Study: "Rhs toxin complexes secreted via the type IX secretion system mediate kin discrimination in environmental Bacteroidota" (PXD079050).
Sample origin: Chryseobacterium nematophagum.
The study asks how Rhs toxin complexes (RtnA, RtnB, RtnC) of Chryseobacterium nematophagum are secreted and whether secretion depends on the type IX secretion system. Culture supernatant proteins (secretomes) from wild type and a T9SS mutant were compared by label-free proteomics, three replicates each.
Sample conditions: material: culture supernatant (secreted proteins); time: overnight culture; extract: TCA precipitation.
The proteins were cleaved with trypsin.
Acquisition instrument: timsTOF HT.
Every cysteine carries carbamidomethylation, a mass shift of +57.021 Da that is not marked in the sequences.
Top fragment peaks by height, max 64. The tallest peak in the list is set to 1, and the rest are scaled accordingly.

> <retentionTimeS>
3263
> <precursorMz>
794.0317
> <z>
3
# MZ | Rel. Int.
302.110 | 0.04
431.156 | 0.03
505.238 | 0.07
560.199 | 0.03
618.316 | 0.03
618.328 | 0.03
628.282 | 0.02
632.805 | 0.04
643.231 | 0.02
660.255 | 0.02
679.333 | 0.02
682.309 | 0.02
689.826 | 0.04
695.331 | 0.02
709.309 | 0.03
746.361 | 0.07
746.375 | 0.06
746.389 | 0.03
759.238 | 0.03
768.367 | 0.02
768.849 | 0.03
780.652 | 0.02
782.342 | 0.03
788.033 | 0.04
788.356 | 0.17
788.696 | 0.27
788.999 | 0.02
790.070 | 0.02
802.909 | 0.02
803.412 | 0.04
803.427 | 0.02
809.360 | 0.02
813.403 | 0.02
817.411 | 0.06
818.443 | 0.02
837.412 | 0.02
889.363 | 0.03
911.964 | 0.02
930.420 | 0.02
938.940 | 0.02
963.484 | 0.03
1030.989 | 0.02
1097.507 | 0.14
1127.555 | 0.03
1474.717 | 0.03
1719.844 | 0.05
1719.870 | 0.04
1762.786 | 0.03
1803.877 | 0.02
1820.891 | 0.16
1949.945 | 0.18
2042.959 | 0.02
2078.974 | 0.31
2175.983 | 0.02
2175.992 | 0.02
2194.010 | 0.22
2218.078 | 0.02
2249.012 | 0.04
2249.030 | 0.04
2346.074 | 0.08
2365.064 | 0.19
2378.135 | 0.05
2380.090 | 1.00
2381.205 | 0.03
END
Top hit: WDEETDIINHYFAQISENR [firm, 99%]
Theoretical neutral mass: 2379.0768 Da | Error: -1.5 ppm | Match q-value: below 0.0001 | Source protein: Damage-inducible protein DinB (D1632_06835, A0A3M7LCU8) | Location: 94-112 | Protein's organism: Chryseobacterium nematophagum | Residues the ladder does not order: Y11-F12, S16-R19
Assigned peaks: 302.11 [b2], 431.16 [b3], 505.24 [y4], 560.20 [b4], 618.32 [y5], 632.81 [y10++], 643.23 [b5-H2O], 689.83 [y11++], 746.38 [y6], 782.34 [b12++], 788.03 [parent-H2O+++], 788.36 [parent-NH3+++], 788.70 [parent-NH3+++ iso1], 802.91 [y13++], 809.36 [b13-NH3++], 817.41 [y7], 889.36 [b7], 1030.99 [y17-H2O++], 1097.51 [y18++], 1127.56 [y9], 1474.72 [y12-NH3], 1719.84 [y14], 1762.79 [b14], 1803.88 [y15-NH3], 1820.89 [y15], 1949.95 [y16], 2078.97 [y17], 2175.99 [y18-H2O], 2194.01 [y18], 2380.09 [parent]